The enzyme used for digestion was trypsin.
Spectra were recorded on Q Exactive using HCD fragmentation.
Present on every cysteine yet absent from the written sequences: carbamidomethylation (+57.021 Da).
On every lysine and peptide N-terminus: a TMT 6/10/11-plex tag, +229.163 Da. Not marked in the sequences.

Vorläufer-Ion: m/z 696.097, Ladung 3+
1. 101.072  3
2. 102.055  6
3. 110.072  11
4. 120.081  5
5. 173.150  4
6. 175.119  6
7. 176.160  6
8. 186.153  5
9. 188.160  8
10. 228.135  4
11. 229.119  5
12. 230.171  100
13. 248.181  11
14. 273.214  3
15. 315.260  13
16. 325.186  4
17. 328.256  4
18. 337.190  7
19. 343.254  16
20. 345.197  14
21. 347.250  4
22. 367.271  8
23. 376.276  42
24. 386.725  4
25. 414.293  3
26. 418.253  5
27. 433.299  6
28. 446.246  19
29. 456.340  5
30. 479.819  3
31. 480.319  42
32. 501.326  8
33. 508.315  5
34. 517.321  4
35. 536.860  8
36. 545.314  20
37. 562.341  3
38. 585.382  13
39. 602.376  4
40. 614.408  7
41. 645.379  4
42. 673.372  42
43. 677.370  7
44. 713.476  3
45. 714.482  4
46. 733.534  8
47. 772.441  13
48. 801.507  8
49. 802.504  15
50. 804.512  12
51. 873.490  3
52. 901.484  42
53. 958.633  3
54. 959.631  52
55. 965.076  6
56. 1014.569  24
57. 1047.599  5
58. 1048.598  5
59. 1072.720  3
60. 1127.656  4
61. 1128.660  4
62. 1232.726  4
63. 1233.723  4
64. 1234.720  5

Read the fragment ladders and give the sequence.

For the precursor at m/z 696.097 in charge state 3+, the neutral mass is 2085.269 Da.

y ions: C-terminus first, starting mass water plus a proton (19.018):
y1 376.276: +357.258 = K(+229.16)
y2 733.534: +357.258 = K(+229.16)
y4 959.631: +226.097 = a gap consistent with E + P
y5 1072.720: +113.089 = L/I
What is left from the last y ion to MH+: 1013.56 = a gap of unknown composition

Reading the b ions from the N-terminus, with a proton (1.007) as the start:
b1 345.197: +344.190 = D with the terminal +229.16
b2 446.246: +101.049 = T
b3 545.314: +99.068 = V
b4 673.372: +128.058 = Q
b5 772.441: +99.069 = V
b6 901.484: +129.043 = E
b7 1014.569: +113.085 = L/I
b8 1127.656: +113.087 = L/I

Putting the steps together: DTVQVELL<gap 226.097>KK. This is not a full sequence. L is written for L/I.

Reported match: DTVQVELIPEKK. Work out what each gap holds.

- PE: calculated 226.095, observed 226.097
The whole peptide comes to 2085.265 Da, against 2085.269 measured.

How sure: near certain
Assignments:
230.171,cleaved tag
959.631,y_4
376.276,y_1
673.372,b_4
901.484,b_6
480.319,y_4^2
1014.569,b_7
545.314,b_3
446.246,b_2
345.197,b_1
772.441,b_5
367.271,y_2^2
536.860,y_5^2
733.534,y_2
102.055,immonium E
229.119,internal-VE
418.253,a_2
1128.660,b_8 M+1
1127.656,b_8
645.379,a_4
228.135,internal-VQ
517.321,a_3
873.490,a_6
101.072,immonium Q
1072.720,y_5